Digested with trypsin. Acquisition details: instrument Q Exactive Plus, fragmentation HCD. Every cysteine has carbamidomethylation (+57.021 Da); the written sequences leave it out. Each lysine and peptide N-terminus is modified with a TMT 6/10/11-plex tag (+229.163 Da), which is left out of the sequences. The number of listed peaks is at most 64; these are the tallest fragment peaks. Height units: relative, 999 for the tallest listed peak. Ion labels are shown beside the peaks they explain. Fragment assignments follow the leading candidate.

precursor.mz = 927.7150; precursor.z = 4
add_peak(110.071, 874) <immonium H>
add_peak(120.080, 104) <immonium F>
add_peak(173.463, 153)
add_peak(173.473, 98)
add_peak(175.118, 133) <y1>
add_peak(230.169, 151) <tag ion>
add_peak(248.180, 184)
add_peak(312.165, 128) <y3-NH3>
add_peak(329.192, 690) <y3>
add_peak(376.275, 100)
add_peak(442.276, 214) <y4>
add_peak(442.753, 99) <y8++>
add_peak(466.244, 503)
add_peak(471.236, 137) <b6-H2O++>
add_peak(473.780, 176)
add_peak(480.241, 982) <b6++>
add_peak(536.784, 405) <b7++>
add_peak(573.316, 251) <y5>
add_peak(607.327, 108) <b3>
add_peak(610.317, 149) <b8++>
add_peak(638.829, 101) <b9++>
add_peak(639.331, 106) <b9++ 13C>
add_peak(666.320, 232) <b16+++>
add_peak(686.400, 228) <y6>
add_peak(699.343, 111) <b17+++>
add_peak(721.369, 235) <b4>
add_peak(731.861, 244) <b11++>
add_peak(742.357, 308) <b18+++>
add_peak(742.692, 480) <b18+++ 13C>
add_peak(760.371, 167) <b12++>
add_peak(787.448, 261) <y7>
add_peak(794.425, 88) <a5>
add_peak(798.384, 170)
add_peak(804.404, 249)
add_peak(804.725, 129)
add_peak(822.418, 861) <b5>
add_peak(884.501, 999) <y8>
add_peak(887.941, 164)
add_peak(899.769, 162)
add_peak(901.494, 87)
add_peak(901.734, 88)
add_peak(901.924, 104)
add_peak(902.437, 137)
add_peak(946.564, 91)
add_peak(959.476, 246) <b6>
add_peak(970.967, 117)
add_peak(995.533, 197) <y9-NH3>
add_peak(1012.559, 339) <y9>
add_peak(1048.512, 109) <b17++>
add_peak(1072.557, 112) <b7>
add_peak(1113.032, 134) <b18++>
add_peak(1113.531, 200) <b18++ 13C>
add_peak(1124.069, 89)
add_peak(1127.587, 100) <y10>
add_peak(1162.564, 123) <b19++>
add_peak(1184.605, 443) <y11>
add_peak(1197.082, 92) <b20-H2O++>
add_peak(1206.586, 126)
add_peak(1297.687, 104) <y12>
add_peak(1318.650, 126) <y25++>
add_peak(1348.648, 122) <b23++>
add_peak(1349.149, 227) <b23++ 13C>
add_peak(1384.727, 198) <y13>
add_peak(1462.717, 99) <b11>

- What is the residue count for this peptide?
  Peptide length = 32 residues.

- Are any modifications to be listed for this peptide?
  No, nothing to report.

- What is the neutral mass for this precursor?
  Using (m/z − 1.00728) × 4, the mass is 3706.831 Da.

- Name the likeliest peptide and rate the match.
  FTENTHIFGADGPWHGVEVSIGDQPTLMIPGR [very high, 99%]

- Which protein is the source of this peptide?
  Peptidase A1 domain-containing protein (CTHT_0021410, G0S3I8, Chaetomium thermophilum), residues 28 to 59.

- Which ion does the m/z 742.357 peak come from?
  The ion observed at m/z 742.357 is b18+++. It represents the first 18 residues (FTENTHIFGADGPWHGVE), charge 3+.

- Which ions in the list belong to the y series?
  y1, y3, y4, y5, y6, y7, y8, y9, y10, y11, y12, y13 and y25.

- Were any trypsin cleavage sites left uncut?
  None present.